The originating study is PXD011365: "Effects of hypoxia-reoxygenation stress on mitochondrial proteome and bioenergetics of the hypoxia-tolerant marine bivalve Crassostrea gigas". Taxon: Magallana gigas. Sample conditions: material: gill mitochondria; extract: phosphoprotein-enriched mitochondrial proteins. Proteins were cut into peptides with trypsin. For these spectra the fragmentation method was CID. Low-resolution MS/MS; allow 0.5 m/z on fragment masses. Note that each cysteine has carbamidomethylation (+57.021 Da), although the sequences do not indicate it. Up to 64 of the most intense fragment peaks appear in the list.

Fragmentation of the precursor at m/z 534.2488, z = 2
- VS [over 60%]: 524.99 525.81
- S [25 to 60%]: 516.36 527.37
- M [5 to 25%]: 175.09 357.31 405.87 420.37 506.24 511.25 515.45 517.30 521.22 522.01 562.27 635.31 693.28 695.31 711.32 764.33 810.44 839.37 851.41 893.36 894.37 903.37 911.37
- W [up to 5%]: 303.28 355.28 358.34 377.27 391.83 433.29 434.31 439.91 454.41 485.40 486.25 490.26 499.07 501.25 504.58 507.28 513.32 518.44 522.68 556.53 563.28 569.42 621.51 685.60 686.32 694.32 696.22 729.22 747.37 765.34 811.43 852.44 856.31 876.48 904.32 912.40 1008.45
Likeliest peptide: RFEEMAER (high)
Modifications: none; Formula: C44H70N14O15S; Share of listed intensity explained: 34%; Bond coverage: 5 of 7; Stretches of unproven order: F2-E3, A6-E7
Explained peaks:
- 175.09: y1
- 433.29: b3
- 506.24: y4
- 507.28: y4 isotope
- 524.99: precursor-H2O^2+
- 562.27: b4
- 563.28: b4 isotope
- 635.31: y5
- 693.28: b5
- 694.32: b5 isotope
- 764.33: y6 or b6
- 893.36: b7
- 911.37: y7
- 912.40: y7 isotope